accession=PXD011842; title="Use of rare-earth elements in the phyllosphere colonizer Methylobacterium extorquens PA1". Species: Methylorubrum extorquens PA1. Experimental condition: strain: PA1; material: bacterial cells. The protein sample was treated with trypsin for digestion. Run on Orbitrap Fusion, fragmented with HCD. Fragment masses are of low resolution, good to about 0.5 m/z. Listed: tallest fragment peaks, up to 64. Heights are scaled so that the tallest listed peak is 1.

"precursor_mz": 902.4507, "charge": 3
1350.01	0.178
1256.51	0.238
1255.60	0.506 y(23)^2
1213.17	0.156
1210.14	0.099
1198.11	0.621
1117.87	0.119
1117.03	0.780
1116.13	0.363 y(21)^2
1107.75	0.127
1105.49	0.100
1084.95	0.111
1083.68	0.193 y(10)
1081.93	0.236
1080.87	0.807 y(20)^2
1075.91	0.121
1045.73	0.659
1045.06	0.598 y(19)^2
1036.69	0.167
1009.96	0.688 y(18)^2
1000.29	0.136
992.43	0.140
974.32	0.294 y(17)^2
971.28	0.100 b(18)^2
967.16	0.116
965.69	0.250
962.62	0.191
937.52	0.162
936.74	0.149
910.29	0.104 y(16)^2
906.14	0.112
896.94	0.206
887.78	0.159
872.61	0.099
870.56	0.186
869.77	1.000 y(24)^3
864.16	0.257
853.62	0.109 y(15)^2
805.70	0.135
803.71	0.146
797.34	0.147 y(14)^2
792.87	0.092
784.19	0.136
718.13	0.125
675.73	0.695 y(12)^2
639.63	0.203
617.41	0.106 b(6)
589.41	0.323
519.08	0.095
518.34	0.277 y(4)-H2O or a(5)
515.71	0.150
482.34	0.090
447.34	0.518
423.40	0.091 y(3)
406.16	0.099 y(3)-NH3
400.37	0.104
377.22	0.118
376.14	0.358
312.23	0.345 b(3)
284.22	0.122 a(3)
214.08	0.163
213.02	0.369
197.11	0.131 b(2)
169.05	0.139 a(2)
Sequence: VPDYAAAAQLINEHEFGNGTAIFTR [confident]
Mods: none; Share of listed intensity explained: 43%; Measured neutral mass: 2704.330 Da